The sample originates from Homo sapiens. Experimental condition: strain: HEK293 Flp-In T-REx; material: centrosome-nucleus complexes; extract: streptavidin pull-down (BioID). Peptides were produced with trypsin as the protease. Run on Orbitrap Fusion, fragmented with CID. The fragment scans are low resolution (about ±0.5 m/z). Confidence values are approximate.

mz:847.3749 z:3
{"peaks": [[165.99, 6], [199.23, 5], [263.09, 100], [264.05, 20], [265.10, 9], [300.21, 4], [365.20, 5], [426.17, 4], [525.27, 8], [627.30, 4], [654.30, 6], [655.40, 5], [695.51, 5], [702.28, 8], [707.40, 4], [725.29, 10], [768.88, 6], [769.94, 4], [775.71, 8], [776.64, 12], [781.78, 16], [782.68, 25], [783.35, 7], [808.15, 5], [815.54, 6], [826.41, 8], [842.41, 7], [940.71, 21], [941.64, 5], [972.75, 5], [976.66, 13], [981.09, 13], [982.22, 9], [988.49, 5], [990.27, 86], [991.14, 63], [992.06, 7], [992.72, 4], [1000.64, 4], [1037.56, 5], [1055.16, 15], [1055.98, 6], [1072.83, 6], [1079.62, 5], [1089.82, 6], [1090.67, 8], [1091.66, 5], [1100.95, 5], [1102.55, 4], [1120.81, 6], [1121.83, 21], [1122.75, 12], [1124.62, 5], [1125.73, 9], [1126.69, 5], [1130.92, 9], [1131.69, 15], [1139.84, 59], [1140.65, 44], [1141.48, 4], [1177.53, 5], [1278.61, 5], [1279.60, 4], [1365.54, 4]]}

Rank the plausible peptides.
VAEPGAEATSSTGEESGSEHPPAVPM[Oxidation] [very strong]

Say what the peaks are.
y1 = 165.99; y2 = 263.09; b3 = 300.21; b6 = 525.27; b7 = 654.30; b8-18 = 707.40; b8 = 725.29; b18-18^2 = 815.54; b9 = 826.41; b11 = 1000.64; y10 = 1037.56; y11 = 1124.62; b24-18^2 or b24-17^2 = 1130.92; b24^2 = 1139.84

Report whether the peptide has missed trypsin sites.
None.